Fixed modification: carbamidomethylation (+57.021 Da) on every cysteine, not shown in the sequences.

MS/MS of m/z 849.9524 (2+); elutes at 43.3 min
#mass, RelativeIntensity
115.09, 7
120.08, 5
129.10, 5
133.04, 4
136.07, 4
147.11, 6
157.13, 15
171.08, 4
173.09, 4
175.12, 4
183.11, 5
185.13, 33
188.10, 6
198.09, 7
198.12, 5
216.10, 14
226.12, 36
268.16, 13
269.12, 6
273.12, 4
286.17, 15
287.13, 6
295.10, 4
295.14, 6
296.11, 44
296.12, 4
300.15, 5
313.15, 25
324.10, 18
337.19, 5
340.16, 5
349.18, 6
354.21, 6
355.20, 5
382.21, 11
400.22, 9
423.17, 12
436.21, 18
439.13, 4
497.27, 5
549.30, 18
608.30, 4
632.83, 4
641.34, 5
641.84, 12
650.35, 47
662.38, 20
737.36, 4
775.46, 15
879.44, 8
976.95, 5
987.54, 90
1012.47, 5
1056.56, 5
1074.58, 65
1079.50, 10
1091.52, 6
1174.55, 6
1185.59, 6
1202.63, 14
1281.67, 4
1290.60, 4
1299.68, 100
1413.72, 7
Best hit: IATNPQSPDIILSSSR
Estimated confidence: 0.99
Could also be: none
Mods: none; Elemental formula: C72H123N21O26; Precursor mass error: -2.7 ppm; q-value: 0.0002; Source protein: Small ribosomal subunit protein RACK1 (LOC116294139, A0A6P8HXZ7); Location: 21-36; Measured neutral mass: 1697.890 Da; Specificity: one end was not made by the enzyme; Stretches of unproven order: I1-A2, P8-D9
Peak labels: 157.13 a2 | 173.09 internal AT | 175.12 y1 | 185.13 b2 | 188.10 internal TN-28 | 198.09 internal TN-18 | 198.12 internal PQ-28 | 216.10 internal TN | 226.12 internal PQ | 268.16 b3-18 | 269.12 internal ATN-18 | 286.17 b3 | 287.13 internal ATN | 295.14 internal TNP-18 | 313.15 internal TNP | 340.16 internal NPQ | 349.18 y3 | 382.21 b4-18 | 400.22 b4 | 436.21 y4 | 497.27 b5 | 549.30 y5 | 608.30 b6-17 | 641.34 y12-18^2+ | 641.84 y12-17^2+ | 650.35 y12^2+ | 662.38 y6 | 775.46 y7 | 987.54 y9 | 1056.56 y10-18 | 1074.58 y10 | 1202.63 y11 | 1281.67 y12-18 | 1299.68 y12 | 1413.72 y13

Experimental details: The biological source of the sample is Actinia fragacea. The sample: extract: SDT buffer protein extract, trypsin digest. Digestion: trypsin. Instrument for these spectra: Q Exactive HF.